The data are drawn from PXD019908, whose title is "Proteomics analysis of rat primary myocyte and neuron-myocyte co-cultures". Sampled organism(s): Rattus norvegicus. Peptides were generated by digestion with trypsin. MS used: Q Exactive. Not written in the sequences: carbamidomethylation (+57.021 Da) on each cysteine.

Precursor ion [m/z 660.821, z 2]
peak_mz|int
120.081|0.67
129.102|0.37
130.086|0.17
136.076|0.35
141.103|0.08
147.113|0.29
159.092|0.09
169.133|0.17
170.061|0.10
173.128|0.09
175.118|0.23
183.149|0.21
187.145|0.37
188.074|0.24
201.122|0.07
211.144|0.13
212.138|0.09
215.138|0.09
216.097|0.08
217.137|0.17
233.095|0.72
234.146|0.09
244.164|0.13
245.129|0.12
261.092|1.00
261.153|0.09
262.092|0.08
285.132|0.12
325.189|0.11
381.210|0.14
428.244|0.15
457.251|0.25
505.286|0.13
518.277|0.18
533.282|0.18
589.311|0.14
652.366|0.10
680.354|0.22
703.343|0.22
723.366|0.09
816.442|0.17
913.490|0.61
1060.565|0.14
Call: MEFPLNAHFSK (prob. 99%)
Modifications: none
Formula: C61H89N15O16S
Calculated monoisotopic mass: 1319.6332 Da
Intensity explained: 64%
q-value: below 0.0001
Observed mass: 1319.627 Da
Peak identities: 147.11: y(1), 234.15: y(2), 381.21: y(3), 518.28: y(4), 589.31: y(5), 816.44: y(7), 913.49: y(8), 457.25: y(8)++, 1060.57: y(9), 261.09: b(2), 129.10: y(1)-H2O, 130.09: y(1)-NH3, 233.10: a(2), 183.15: internal PL-CO, 211.14: internal PL, 245.13: internal FP, 325.19: internal PLN, 533.28: internal PLNAH, 680.35: internal PLNAHF, 120.08: Imm-F